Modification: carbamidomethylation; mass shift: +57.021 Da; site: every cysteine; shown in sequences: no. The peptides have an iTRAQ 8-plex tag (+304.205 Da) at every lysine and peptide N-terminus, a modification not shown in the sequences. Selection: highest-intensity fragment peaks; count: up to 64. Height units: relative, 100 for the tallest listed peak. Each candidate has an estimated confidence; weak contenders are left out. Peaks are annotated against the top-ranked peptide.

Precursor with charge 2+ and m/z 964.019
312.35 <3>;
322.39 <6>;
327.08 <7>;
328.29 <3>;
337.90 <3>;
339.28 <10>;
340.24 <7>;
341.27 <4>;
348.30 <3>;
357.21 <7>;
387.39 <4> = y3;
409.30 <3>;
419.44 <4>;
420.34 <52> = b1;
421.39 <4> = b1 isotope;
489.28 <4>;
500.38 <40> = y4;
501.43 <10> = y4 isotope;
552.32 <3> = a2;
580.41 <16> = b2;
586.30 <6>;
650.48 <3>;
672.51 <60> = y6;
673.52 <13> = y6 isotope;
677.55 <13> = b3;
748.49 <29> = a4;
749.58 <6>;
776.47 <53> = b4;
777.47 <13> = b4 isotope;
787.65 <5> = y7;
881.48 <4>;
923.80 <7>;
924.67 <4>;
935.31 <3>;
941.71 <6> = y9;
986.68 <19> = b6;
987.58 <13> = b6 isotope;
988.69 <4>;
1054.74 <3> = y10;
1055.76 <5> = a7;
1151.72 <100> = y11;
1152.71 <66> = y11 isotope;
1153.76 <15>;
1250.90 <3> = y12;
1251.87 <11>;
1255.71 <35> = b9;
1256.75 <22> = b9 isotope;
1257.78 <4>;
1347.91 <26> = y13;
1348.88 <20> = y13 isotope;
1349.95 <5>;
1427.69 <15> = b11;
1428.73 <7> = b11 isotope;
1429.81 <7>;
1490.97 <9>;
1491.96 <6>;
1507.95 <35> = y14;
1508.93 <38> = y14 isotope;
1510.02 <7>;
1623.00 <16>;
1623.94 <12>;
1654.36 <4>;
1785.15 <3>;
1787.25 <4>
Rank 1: DCPVPLPGDGDLLVR [99%]
Molecular formula: C77[13C]7H139N22[15N]O26S
Calculated mass: 1926.0188 Da
Explained intensity: 78%
Cleavages seen: 10 of 14
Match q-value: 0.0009
Source protein: 15-oxoprostaglandin 13-reductase (Ptgr3, D4A264)
Residues whose order the peaks leave open: P7-G8, G10-D11, L13-R15

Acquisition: Sample from Rattus rattus. Experimental condition: material: INS-1E insulinoma cells; strain: INS-1E. The protein sample was treated with trypsin for digestion. Mass spectrometer LTQ Orbitrap Velos, fragmentation CID. Fragment tolerance: 0.5 m/z.